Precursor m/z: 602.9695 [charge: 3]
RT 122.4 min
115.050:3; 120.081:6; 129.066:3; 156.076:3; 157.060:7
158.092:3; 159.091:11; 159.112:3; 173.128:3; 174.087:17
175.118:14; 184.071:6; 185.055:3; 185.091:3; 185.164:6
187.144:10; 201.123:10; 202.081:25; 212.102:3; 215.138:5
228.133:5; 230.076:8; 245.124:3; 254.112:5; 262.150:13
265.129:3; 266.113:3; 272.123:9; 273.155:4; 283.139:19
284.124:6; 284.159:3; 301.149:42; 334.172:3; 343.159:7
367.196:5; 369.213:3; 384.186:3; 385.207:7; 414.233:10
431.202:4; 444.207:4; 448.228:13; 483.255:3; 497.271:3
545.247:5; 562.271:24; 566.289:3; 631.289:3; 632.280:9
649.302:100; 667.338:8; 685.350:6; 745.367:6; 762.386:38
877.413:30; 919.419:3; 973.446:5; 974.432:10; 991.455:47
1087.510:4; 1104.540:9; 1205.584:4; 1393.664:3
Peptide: NSVISTTLNDLSNWSR
Match confidence: 99%
Error: -2.3 ppm | Backbone bonds with an ion: 13 of 15 | Protein: NAD(P)H-quinone oxidoreductase subunit K, chloroplastic (ndhK, P56756) | Location: 15-30 | Order not fixed by the main ion series: N1-S2, S5-T6
Peak labels:
* 175.118 = y(1) +R
* 262.150 = y(2) +S
* 448.228 = y(3) +W
* 562.271 = y(4) +N
* 649.302 = y(5) +S
* 762.386 = y(6) +L
* 877.413 = y(7) +D
* 991.455 = y(8) +N
* 1104.540 = y(9) +L
* 1205.584 = y(10) +T
* 1393.664 = y(12) +ST
* 202.081 = b(2) +NS
* 301.149 = b(3) +V
* 414.233 = b(4) +I
* 158.092 = y(1)-NH3
* 245.124 = y(2)-NH3
* 431.202 = y(3)-NH3
* 545.247 = y(4)-NH3
* 631.289 = y(5)-H2O
* 632.280 = y(5)-NH3
* 745.367 = y(6)-NH3
* 973.446 = y(8)-H2O
* 974.432 = y(8)-NH3
* 1087.510 = y(9)-NH3
* 184.071 = b(2)-H2O
* 185.055 = b(2)-NH3
* 283.139 = b(3)-H2O
* 284.124 = b(3)-NH3
* 483.255 = b(5)-H2O
* 685.350 = b(7)-H2O
* 174.087 = a(2)
* 273.155 = a(3)
* 173.128 = internal IS-CO
* 187.144 = internal TL-CO
* 201.123 = internal IS
* 215.138 = internal TL
* 228.133 = internal LN
* 230.076 = internal ND
* 343.159 = internal LND
* 444.207 = internal TLND
* 159.091 = immonium W

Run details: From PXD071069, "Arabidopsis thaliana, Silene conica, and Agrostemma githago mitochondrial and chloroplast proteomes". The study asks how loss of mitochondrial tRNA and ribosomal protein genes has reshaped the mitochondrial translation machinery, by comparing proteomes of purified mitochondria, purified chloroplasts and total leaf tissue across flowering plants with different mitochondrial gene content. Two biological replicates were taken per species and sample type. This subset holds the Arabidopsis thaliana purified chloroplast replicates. Experimental condition: organism: Arabidopsis thaliana; strain: Col-0; material: purified chloroplasts from rosette leaves; time: about 9 weeks after sowing; medium: potting mix, short day (10 h light); extract: PreOmics iST lysis, S-trap tryptic digest. Enzymatic digestion was performed using trypsin. Mass spectrometer: Q Exactive HF. Fragmentation method: HCD.